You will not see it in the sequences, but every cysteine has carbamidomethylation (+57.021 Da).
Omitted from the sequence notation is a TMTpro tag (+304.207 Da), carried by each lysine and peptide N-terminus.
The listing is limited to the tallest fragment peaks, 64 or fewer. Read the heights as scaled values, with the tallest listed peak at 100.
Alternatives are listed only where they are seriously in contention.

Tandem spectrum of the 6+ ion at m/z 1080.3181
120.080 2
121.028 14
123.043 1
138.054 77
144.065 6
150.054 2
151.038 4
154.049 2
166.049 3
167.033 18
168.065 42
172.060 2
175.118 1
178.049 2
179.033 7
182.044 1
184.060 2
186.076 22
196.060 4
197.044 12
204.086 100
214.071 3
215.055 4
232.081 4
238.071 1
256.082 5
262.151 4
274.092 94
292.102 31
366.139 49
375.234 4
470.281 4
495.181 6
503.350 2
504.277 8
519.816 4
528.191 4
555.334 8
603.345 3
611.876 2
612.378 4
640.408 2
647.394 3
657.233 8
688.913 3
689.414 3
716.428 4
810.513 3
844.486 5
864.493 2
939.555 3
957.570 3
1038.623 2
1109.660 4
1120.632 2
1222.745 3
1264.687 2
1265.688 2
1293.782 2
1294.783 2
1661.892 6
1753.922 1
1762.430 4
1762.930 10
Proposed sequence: no peptide assigned
Neutral mass: 6475.865 Da

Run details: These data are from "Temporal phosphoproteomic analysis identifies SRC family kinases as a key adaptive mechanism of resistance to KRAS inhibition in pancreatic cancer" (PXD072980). The sample originates from Homo sapiens. enzyme=trypsin. Peptides were fragmented with HCD and the spectra were recorded on Orbitrap Exploris 480.